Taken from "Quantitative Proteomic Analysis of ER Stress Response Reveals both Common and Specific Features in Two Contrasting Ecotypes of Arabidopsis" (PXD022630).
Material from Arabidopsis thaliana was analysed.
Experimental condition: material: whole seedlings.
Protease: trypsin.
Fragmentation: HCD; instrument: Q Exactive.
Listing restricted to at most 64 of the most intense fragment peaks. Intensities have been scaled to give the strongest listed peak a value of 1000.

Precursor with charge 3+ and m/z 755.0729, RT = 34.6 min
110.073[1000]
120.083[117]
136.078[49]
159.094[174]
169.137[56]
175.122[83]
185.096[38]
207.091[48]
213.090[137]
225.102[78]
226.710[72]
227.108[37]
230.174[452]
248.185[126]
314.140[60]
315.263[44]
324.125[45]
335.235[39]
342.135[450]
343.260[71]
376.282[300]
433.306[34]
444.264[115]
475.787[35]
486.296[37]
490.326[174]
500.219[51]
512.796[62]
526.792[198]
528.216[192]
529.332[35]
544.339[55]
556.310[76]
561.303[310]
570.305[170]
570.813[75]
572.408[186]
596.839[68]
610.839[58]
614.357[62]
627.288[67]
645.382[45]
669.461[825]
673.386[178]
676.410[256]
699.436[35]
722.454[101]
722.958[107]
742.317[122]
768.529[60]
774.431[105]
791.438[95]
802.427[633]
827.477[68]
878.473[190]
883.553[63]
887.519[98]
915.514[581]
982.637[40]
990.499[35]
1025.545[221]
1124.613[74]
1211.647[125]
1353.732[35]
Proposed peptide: (tmt)-LSNEELHSVFSDWNK(tmt) (firm)
PTMs: a TMT 6/10/11-plex tag on the N-terminus and a TMT 6/10/11-plex tag on K15 | Chemical formula: C96[13C]8H157N23[15N]2O31 | Theoretical neutral mass: 2262.1686 Da | Mass error: +12.5 ppm | Intensity explained: 62% | Bond coverage: 13 of 14 | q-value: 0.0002 | Species: Arabidopsis thaliana | Residues the ladder does not order: S2-N3
Fragment ions:
y(1)	376.282
y(2)	490.326
y(3)	676.410
y(4)	791.438
y(5)	878.473
y(6)	1025.545
y(7)	1124.613
y(8)	1211.647
b(1)	343.260
b(3)	544.339
b(4)	673.386
b(5)	802.427
b(6)	915.514
b(7)^2+	526.792
b(8)^2+	570.305
b(8)-H2O^2+	561.303
b(9)-H2O^2+	610.839
a(1)	315.263
a(4)	645.382
a(5)	774.431
a(6)	887.519
internal HS-H2O	207.091
internal HS	225.102
H immonium	110.073
F immonium	120.083
W immonium	159.094
cleaved tag	230.174
b(8)^2+ isotope	570.813